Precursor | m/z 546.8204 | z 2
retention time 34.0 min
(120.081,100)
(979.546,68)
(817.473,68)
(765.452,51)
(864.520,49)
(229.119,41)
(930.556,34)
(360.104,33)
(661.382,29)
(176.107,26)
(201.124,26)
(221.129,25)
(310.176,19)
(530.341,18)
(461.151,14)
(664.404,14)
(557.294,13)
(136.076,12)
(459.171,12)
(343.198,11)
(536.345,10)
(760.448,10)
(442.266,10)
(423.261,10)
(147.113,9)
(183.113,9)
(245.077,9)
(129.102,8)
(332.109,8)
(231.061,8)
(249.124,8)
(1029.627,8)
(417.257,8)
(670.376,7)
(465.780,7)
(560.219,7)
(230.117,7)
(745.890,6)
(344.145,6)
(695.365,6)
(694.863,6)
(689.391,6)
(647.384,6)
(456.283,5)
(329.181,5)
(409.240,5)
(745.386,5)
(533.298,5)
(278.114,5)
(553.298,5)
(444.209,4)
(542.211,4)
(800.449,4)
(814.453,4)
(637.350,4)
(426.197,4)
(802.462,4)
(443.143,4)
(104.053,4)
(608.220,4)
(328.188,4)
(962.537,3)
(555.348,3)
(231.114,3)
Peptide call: IDVTQLIYK - firm
Formula: C51H85N11O15 | Share of listed intensity explained: 41% | Bonds covered: 8 of 8 | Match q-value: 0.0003 | Precursor neutral mass: 1091.626 Da | Cleavage: one end was not made by the enzyme
Interpreted peaks: 147.113: y1 | 310.176: y2 | 423.261: y3 | 536.345: y4 | 664.404: y5 | 765.452: y6 | 864.520: y7 | 979.546: y8 | 229.119: b2 | 328.188: b3 | 557.294: b5 | 670.376: b6 | 129.102: y1-18 | 201.124: a2 | 329.181: internal-VTQ | 343.198: internal-TQL | 442.266: internal-VTQL | 444.209: internal-DVTQ | 456.283: internal-TQLI | 136.076: Y immonium

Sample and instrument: The study covers Cellulophaga lytica and Pseudosulfitobacter pseudonitzschiae. Conditions of this sample: material: cells from agar colonies; medium: RMAR agar (1.2% agar). The proteins had been digested by trypsin. MS instrument: Orbitrap Exploris 480 | fragmentation: HCD.